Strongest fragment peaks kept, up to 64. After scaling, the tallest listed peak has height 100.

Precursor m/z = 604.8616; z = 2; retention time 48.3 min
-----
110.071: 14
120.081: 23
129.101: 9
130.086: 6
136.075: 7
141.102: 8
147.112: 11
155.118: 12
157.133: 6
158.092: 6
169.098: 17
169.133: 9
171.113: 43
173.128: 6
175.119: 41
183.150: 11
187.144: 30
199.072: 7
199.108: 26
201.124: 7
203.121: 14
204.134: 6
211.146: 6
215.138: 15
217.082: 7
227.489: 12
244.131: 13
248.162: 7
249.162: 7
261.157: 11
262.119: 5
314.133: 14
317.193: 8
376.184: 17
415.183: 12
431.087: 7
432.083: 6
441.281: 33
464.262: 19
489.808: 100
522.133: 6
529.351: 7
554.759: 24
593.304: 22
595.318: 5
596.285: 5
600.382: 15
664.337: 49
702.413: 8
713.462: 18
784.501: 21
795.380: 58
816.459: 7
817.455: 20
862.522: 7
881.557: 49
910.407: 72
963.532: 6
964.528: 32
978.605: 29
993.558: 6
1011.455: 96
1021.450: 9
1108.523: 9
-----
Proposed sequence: VMPPALALQLR (99%)
Mods: none | Chemical formula: C55H97N15O13S | Calculated monoisotopic mass: 1207.7111 Da | Intensity explained: 28% | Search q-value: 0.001 | Protein: Sushi repeat containing protein X-linked (SRPX, A0ABI0P205) | Location: 389-399 | Order taken from the database: V1-M2, L8-L10
Assignments: 158.092: y(1)-NH3, 175.119: y(1), 203.121: a(2), 441.281: y(8)²⁺, 489.808: y(9)²⁺, 529.351: y(4), 600.382: y(5), 713.462: y(6), 784.501: y(7), 881.557: y(8), 978.605: y(9)

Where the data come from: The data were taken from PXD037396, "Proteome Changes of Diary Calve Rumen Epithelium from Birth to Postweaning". The origin of the sample is Bos taurus. Recorded for this sample: strain: Holstein; material: rumen epithelium. Proteins were cut into peptides with trypsin. Fragment spectra were generated by HCD and measured on Q Exactive HF.